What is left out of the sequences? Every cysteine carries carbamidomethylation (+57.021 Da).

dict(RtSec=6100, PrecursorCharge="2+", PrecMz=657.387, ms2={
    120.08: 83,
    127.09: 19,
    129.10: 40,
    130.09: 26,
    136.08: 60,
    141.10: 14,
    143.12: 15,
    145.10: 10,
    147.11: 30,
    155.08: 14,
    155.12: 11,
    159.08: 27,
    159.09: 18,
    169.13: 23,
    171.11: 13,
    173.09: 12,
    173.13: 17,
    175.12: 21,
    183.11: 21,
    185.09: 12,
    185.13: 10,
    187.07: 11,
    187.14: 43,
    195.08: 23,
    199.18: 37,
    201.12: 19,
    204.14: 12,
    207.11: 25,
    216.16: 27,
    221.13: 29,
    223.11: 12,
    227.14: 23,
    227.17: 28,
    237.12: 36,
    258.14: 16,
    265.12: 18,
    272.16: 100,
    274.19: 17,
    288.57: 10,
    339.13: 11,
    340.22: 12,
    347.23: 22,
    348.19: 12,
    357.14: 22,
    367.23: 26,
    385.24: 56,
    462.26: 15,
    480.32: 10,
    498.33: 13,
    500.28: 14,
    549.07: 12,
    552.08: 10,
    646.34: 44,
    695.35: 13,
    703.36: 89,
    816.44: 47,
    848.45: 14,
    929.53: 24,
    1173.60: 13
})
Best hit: SAILLIGPSDSIK
Estimated confidence: 99%
Modified residues: none | Calculated mass: 1312.7602 Da | Matched intensity: 40% | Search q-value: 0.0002 | Protein match: Lipoprotein (PMI2670, B4EY38) | Protein positions: 313-325 | Organism: Proteus mirabilis | Observed mass: 1312.759 Da | Termini: one end was not made by the enzyme | Order not shown by the fragments: S1-A2, P8-S9, S11-I12
Peak identities: 129.10 -> y1-H2O+, 130.09 -> y1-NH3+, 147.11 -> y1+, 159.08 -> b2+, 272.16 -> b3+, 347.23 -> y3+, 357.14 -> int GPSD, 367.23 -> b4-H2O+, 385.24 -> b4+, 462.26 -> y4+, 480.32 -> b5-H2O+, 498.33 -> b5+, 646.34 -> y6+, 703.36 -> y7+, 816.44 -> y8+, 929.53 -> y9+

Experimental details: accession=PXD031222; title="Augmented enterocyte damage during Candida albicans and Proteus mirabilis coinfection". Species listed for the study: Candida albicans and Proteus mirabilis HI4320. The sample: strain: HI4320; medium: KBM cell culture medium; treatment: none (unconditioned medium); time: 5 h. Protease for the digest: trypsin. The measurements were made on Q Exactive HF.